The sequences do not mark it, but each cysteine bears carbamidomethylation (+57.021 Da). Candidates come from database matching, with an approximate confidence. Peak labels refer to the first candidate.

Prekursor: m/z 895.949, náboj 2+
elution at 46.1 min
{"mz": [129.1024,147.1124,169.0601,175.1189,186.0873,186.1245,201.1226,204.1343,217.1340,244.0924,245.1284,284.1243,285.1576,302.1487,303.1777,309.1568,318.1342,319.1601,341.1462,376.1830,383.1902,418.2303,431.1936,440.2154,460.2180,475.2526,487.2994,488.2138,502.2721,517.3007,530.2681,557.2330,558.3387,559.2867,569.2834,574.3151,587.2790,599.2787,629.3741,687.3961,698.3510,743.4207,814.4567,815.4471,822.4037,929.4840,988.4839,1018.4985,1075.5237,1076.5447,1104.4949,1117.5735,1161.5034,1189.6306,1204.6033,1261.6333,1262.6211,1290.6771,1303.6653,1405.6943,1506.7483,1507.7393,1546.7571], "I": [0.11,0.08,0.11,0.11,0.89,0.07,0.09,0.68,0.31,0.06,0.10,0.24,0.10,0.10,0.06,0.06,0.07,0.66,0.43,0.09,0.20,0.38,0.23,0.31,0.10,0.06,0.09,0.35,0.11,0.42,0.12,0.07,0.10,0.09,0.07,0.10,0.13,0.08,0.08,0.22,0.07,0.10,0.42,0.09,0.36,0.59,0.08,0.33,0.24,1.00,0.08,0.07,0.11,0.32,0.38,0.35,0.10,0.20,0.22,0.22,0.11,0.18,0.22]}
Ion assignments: 175.1189 y1 +R; 303.1777 y2 +Q; 487.2994 y4 +AL; 558.3387 y5 +A; 629.3741 y6 +A; 743.4207 y7 +N; 814.4567 y8 +A; 929.4840 y9 +D; 1076.5447 y10 +F; 1189.6306 y11 +L; 1290.6771 y12 +T; 1405.6943 y13 +D; 1506.7483 y14 +T; 186.0873 b2 +GQ; 285.1576 b3 +V; 530.2681 y10-NH3²⁺; 169.0601 b2-NH3; 1507.7393 y14 13C
Rank 1: GQVTDTLFDANAAALQR 90%
PTMs: none
Chemical formula: C76H123N23O27
Calculated mass: 1789.8959 Da
Explained intensity: 35%
Cleavages seen: 14 of 16
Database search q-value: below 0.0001
Protein: Uncharacterized protein (RAM_06470, A0A9R0NSF7)
Protein positions: 41-57
Measured neutral mass: 1789.883 Da

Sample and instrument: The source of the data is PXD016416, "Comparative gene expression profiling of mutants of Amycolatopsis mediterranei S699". The biological material was derived from Amycolatopsis mediterranei S699. Experimental condition: material: cells. Digestion: trypsin. Data acquired on Q Exactive.